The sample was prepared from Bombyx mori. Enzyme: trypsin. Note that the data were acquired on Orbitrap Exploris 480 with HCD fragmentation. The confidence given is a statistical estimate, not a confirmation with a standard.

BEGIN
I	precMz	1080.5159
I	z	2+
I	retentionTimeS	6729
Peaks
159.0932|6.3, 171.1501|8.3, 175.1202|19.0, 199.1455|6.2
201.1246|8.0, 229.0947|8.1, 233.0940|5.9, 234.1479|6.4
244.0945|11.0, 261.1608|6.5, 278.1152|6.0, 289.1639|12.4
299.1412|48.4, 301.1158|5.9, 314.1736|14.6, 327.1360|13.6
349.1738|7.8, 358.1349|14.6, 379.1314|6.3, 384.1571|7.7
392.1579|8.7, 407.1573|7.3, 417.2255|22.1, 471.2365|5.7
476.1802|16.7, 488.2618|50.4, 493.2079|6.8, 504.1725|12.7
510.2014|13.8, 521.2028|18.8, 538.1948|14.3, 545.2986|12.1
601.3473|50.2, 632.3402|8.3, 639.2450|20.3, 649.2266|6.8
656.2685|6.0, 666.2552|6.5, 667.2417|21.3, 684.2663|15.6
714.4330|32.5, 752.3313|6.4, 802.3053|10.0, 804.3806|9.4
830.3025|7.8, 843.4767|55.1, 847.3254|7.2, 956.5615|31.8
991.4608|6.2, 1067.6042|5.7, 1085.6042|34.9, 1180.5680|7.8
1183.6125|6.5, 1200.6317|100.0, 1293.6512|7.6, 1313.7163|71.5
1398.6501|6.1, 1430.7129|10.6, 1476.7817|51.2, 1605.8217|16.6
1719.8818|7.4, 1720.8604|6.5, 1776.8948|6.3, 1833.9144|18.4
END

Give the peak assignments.
m/z 175.1202: y1
m/z 229.0947: internal-GGN
m/z 244.0945: internal-NE
m/z 278.1152: internal-YGG
m/z 289.1639: y2
m/z 299.1412: a2
m/z 301.1158: internal-GNE
m/z 327.1360: b2
m/z 384.1571: b3
m/z 392.1579: internal-YGGN
m/z 407.1573: internal-NEY
m/z 417.2255: y3
m/z 471.2365: y4-NH3
m/z 488.2618: y4
m/z 538.1948: b5-NH3
m/z 601.3473: y5
m/z 656.2685: a6
m/z 666.2552: b6-H2O
m/z 667.2417: b6-NH3
m/z 684.2663: b6
m/z 714.4330: y6
m/z 830.3025: b7-NH3
m/z 843.4767: y7
m/z 847.3254: b7
m/z 956.5615: y8
m/z 1067.6042: y9-H2O
m/z 1085.6042: y9
m/z 1183.6125: y10-NH3
m/z 1200.6317: y10
m/z 1313.7163: y11
m/z 1476.7817: y12
m/z 1605.8217: y13
m/z 1719.8818: y14
m/z 1776.8948: y15
m/z 1833.9144: y16

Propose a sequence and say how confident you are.
YYGGNEYIDEIEILAQNR
Estimated confidence: 0.90
Could also be: none in contention
Probably mixed in: VVDLSASFEGSQDQNYVFTGTWGDSPVDSK (3+, m/z 1079.17): b2 199.1455, y2 234.1479, b3 314.1736, y3 349.1738, y5 545.2986, y8 804.3806